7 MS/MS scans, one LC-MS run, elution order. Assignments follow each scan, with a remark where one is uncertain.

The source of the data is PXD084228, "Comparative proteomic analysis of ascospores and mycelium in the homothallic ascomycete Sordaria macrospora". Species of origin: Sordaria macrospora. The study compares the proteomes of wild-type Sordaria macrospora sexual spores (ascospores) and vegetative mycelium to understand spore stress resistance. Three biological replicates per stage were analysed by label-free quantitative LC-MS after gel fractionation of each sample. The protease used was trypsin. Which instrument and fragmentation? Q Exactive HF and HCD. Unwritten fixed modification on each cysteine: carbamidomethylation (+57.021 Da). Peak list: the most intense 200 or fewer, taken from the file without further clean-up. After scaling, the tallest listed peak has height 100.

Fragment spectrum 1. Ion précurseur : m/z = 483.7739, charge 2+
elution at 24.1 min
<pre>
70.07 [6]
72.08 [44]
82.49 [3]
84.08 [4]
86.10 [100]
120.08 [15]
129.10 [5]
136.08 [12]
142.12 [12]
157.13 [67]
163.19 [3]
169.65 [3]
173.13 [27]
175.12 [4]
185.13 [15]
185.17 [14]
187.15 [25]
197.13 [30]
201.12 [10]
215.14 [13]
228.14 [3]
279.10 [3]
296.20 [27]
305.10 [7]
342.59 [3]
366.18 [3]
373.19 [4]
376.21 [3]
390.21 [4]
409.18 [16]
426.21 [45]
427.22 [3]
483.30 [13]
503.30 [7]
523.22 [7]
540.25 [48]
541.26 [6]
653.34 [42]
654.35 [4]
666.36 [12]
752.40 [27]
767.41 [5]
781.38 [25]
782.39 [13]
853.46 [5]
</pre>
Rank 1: LTVLNPN[Ammonia-loss]GR
Certainty: medium
Peak labels: 175.12 [y1], 426.21 [y4], 540.25 [y5], 653.34 [y6], 752.40 [y7], 853.46 [y8], 215.14 [b2], 409.18 [y4-NH3], 523.22 [y5-NH3], 197.13 [b2-H2O], 296.20 [b3-H2O], 187.15 [a2], 173.13 [internal TV-CO], 201.12 [internal TV], 70.07 [immonium P], 72.08 [immonium V], 86.10 [immonium L/I], 427.22 [y4 isotope], 541.26 [y5 isotope], 654.35 [y6 isotope]

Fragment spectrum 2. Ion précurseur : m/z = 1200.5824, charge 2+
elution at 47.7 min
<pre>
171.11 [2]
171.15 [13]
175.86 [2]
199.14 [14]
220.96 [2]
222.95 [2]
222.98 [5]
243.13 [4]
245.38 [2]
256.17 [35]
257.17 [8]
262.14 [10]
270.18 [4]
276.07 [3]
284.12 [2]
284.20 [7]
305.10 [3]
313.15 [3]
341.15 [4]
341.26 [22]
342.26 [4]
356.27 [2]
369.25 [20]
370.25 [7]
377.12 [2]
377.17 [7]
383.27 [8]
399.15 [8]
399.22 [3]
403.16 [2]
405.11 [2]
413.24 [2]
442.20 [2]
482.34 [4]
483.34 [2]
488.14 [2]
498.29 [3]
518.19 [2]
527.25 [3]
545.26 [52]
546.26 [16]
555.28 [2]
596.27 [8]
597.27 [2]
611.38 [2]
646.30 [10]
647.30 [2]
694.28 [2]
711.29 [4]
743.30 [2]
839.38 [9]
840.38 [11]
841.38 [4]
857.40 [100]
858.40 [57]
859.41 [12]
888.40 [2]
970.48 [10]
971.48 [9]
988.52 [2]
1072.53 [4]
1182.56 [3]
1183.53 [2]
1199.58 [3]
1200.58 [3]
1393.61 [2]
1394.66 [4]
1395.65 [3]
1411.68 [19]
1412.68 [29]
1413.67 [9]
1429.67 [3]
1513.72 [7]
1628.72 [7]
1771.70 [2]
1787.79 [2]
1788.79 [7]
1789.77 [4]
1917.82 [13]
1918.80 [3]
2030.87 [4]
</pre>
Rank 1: VVGIIECDTPDQ[Deamidated]TLPNTPADDK as its M+1 isotope
Certainty: fairly high
Modifications: deamidation on Q12; Molecular formula: C101H163N25O40S; Share of listed intensity explained: 85%; Species: Sordaria macrospora
Peak labels: 262.14 [y2], 377.17 [y3], 545.26 [y5], 646.30 [y6], 857.40 [y8], 970.48 [y9], 1412.68 [y13], 1513.72 [y14], 1628.72 [y15], 1788.79 [y16], 1917.82 [y17], 2030.87 [y18], 199.14 [b2], 256.17 [b3], 369.25 [b4], 482.34 [b5], 611.38 [b6], 1429.67 [b13], 527.25 [y5-H2O], 839.38 [y8-H2O], 840.38 [y8-NH3], 1182.56 [y11-H2O], 1183.53 [y11-NH3], 1394.66 [y13-H2O], 171.15 [a2], 341.26 [a4], 171.11 [internal GI], 243.13 [internal IE], 270.18 [internal VGI], 276.07 [internal CD], 284.12 [internal PAD], 284.20 [internal GII], 313.15 [internal PNT], 377.12 [internal CDT], 383.27 [internal VGII], 399.15 [internal PADD], 403.16 [internal IEC], 413.24 [internal GIIE], 518.19 [internal IECD], 596.27 [internal PNTPAD], 257.17 [b3 isotope], 342.26 [a4 isotope], 370.25 [b4 isotope], 483.34 [b5 isotope], 546.26 [y5 isotope], 597.27 [internal PNTPAD isotope], 647.30 [y6 isotope], 841.38 [y8-NH3 isotope], 858.40 [y8 isotope], 859.41 [y8 2nd isotope], 971.48 [y9 isotope]

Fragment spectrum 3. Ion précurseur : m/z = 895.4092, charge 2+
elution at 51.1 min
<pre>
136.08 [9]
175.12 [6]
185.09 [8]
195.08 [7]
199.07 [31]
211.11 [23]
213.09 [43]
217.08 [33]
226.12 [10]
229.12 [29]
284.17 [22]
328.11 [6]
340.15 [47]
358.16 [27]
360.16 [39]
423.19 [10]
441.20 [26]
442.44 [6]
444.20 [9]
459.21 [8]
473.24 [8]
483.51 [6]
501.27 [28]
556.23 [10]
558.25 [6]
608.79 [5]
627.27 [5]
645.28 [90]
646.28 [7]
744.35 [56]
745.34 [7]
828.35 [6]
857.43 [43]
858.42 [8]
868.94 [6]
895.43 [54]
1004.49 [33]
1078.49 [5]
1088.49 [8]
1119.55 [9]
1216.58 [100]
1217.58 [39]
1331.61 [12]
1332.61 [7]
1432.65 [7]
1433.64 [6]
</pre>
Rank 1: [Formyl]-ISETDPDFLVSNCHK
Certainty: medium
Other candidates: IS[Formyl]ETDPDFLVSNCHK [very low]
Positional isomers that this scan does not fully resolve.
Species: Sordaria macrospora
Peak labels for the leading candidate: 284.17 [y2], 444.20 [y3], 558.25 [y4], 645.28 [y5], 744.35 [y6], 857.43 [y7], 1004.49 [y8], 1216.58 [y10], 608.79 [y10(2+)], 1331.61 [y11], 1432.65 [y12], 229.12 [b2], 358.16 [b3], 459.21 [b4], 627.27 [y5-H2O], 211.11 [b2-H2O], 340.15 [b3-H2O], 441.20 [b4-H2O], 556.23 [b5-H2O], 185.09 [internal DP-CO], 199.07 [internal SE-H2O], 213.09 [internal DP], 217.08 [internal SE], 328.11 [internal DPD], 360.16 [internal PDF], 473.24 [internal PDFL], 646.28 [y5 isotope], 1217.58 [y10 isotope], 1332.61 [y11 isotope]

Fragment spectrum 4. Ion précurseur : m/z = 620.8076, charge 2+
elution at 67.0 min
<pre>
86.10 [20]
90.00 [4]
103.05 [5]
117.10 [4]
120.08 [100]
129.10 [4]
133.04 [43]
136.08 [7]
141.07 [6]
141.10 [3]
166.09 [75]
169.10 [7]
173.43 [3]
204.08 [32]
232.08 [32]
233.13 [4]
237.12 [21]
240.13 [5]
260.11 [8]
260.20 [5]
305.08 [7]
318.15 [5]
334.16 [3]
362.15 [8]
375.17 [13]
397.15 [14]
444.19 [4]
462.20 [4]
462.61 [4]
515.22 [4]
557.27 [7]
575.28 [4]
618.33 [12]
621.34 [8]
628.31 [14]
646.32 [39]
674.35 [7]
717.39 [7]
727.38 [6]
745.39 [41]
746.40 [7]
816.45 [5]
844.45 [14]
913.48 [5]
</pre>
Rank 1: APYGGSLVVCAF
Certainty: high
Modifications: only the fixed ones; Molecular formula: C57H85N13O16S; Share of listed intensity explained: 84%; Species: Sordaria macrospora
Peak labels: 166.09 [y1], 237.12 [y2], 397.15 [y3], 169.10 [b2], 646.32 [b7], 745.39 [b8], 844.45 [b9], 515.22 [b6-H2O], 628.31 [b7-H2O], 727.38 [b8-H2O], 141.10 [a2], 618.33 [a7], 717.39 [a8], 204.08 [internal CA-CO], 232.08 [internal CA], 260.11 [internal VC], 318.15 [internal PYG], 375.17 [internal PYGG], 462.20 [internal PYGGS], 86.10 [immonium L/I], 120.08 [immonium F], 133.04 [immonium C(cam)], 136.08 [immonium Y], 746.40 [b8 isotope]

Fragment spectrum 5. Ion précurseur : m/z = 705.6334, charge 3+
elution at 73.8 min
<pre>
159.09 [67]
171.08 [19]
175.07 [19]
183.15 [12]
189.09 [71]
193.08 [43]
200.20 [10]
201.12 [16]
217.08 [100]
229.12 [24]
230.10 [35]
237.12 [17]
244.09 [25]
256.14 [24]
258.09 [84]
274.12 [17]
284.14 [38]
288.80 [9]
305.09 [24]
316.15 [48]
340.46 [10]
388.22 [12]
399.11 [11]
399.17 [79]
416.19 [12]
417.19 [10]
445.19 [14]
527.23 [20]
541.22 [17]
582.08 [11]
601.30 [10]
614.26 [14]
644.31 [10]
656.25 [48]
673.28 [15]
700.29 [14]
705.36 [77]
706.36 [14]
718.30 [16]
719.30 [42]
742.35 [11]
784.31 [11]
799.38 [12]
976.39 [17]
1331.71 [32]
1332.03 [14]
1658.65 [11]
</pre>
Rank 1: SEVESWVGTYPCPWDQSS as its M+1 isotope
Certainty: fairly high
Modifications: only the fixed ones; Molecular formula: C93H128N22O33S; Share of listed intensity explained: 67%; Species: Sordaria macrospora
Peak labels: 193.08 [y2], 719.30 [y6], 976.39 [y8], 217.08 [b2], 316.15 [b3], 445.19 [b4], 718.30 [b6], 175.07 [y2-H2O], 700.29 [b6-H2O], 189.09 [a2], 201.12 [internal EV-CO], 229.12 [internal EV], 230.10 [internal PC-CO], 244.09 [internal DQ], 256.14 [internal PW-CO], 258.09 [internal PC], 274.12 [internal SW], 284.14 [internal PW], 399.17 [internal PWD], 527.23 [internal PWDQ], 541.22 [internal PCPW], 614.26 [internal PWDQS], 784.31 [internal PCPWDQ], 159.09 [immonium W]

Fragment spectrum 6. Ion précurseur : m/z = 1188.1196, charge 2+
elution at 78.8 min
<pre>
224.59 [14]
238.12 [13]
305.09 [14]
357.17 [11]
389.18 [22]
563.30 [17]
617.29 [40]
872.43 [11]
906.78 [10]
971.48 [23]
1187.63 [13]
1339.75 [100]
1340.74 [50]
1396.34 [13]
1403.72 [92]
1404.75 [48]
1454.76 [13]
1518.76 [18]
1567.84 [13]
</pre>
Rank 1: VPGTPYQLDPINAAFNIGAM[Oxidation]IR as its M+1 isotope
Certainty: low
Peak labels: 563.30 [y5], 1403.72 [y13], 1518.76 [y14], 971.48 [b9], 1339.75 [y13-CH4SO], 389.18 [internal PYQ], 617.29 [internal PYQLD]

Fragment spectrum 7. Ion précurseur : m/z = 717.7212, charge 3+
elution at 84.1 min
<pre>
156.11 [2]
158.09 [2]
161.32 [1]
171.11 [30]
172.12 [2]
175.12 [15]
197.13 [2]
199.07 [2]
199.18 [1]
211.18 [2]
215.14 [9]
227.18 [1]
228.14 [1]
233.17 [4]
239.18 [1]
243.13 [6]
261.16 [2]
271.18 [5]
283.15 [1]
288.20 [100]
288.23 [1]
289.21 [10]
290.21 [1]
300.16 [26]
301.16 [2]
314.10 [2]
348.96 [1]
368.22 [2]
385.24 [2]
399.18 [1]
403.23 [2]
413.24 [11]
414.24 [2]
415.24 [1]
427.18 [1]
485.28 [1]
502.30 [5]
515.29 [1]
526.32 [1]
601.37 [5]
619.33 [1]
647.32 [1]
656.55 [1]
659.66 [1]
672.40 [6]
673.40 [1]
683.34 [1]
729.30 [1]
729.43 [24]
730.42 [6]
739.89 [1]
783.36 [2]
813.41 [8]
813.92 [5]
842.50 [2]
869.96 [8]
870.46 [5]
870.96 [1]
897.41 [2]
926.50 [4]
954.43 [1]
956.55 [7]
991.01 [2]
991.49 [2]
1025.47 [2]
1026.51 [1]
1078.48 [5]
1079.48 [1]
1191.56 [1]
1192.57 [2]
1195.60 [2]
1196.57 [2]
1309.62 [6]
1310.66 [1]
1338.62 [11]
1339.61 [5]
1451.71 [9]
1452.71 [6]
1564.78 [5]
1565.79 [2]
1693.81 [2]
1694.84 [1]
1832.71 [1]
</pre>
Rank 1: GIEIIFLSNADNLGAVVDLR, carrying a sodium ion in place of a proton (+21.982 Da) at an undetermined site
Certainty: fairly high
Species: Sordaria macrospora
Peak labels: 175.12 [y1], 288.20 [y2], 403.23 [y3], 502.30 [y4], 601.37 [y5], 672.40 [y6], 729.43 [y7], 842.50 [y8], 956.55 [y9], 683.34 [y13(2+)], 739.89 [y14(2+)], 813.41 [y15(2+)], 869.96 [y16(2+)], 926.50 [y17(2+)], 991.01 [y18(2+)], 171.11 [b2], 300.16 [b3], 413.24 [b4], 526.32 [b5], 1195.60 [b11], 1309.62 [b12], 158.09 [y1-NH3], 271.18 [y2-NH3], 385.24 [a4], 199.18 [internal II-CO], 215.14 [internal IE-CO], 227.18 [internal II], 228.14 [internal NL], 233.17 [internal IF-CO], 243.13 [internal IE], 261.16 [internal IF], 172.12 [b2 isotope], 289.21 [y2 isotope], 290.21 [y2 2nd isotope], 301.16 [b3 isotope], 414.24 [b4 isotope], 813.92 [y15(2+) isotope], 870.46 [y16(2+) isotope], 870.96 [y16(2+) 2nd isotope]